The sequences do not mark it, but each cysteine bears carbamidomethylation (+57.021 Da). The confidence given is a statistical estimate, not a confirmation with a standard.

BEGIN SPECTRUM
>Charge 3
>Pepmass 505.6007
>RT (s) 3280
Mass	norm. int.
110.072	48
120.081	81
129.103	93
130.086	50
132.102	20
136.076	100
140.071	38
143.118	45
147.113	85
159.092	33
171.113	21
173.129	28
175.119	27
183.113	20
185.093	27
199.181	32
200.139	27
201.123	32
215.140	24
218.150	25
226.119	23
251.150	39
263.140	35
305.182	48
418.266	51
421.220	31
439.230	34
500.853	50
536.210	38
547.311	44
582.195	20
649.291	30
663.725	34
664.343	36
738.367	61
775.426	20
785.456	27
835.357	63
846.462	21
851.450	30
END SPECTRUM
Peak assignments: y1 (147.11), y6 (738.37), y7 (851.45), b2 (251.15), b4 (439.23), b6 (664.34), y1-18 (129.10), y1-17 (130.09), b4-18 (421.22), immonium H (110.07), immonium F (120.08)
Best candidate: IHSTPQLSDEFIK
Match probability: 90%
Runners-up: none close
Elemental formula: C68H107N17O22; Precursor error: +1.7 ppm; Explained intensity: 37%; Cleavages seen: 5 of 12; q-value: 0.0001; Protein: Uncharacterized protein (GL50803_009573, A8BWK0); Location: 360-372; Measured neutral mass: 1513.780 Da

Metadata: Taxonomy: Giardia lamblia ATCC 50803. Proteins were digested with trypsin. Fragment spectra were generated by HCD and measured on Q Exactive Plus.